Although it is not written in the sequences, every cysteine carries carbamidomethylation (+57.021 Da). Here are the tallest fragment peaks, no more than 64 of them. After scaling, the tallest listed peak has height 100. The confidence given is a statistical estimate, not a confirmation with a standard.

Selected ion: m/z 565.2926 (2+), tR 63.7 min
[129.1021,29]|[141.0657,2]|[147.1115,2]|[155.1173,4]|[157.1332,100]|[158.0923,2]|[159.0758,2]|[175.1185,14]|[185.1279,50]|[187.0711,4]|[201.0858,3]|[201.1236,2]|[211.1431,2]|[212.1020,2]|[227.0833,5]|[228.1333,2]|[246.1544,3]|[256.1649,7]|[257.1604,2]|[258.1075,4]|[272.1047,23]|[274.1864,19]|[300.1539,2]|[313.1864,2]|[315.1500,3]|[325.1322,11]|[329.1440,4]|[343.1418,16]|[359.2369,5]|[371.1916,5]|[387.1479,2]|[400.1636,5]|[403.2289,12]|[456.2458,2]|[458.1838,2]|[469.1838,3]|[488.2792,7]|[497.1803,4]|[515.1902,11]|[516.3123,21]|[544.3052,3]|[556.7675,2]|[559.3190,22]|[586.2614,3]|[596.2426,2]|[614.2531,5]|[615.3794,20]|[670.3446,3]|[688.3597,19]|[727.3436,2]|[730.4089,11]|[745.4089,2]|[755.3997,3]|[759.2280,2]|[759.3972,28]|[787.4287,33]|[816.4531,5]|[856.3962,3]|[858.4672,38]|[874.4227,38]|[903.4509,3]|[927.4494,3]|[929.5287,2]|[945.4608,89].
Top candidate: AIADAEAELAR
Confidence in the match: fairly high, 90%
Competing matches: n/a
Molecular formula: C47H80N14O18; Calculated monoisotopic mass: 1128.5775 Da; Error: -6.1 ppm; Cleavages seen: 9 of 10; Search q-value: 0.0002
Peak assignments: 175.12 (y1); 246.15 (y2); 359.24 (y3); 488.28 (y4); 559.32 (y5); 688.36 (y6); 759.40 (y7); 874.42 (y8); 945.46 (y9); 185.13 (b2); 256.16 (b3); 371.19 (b4); 158.09 (y1-NH3); 670.34 (y6-H2O); 927.45 (y9-H2O); 157.13 (a2); 159.08 (AD-CO internal); 187.07 (AD internal); 201.09 (AE internal); 258.11 (ADA internal); 300.15 (IAD internal); 387.15 (ADAE internal)

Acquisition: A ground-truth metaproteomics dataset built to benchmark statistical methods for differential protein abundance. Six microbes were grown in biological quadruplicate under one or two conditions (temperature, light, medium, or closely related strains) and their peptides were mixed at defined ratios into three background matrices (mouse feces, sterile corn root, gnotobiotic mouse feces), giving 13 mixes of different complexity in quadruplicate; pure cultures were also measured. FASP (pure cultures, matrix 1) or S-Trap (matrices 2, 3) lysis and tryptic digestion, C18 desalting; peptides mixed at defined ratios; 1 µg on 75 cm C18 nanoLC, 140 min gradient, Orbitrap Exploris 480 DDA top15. The proteins were cleaved with trypsin. Instrument used: Orbitrap Exploris 480. Fragmentation used: HCD.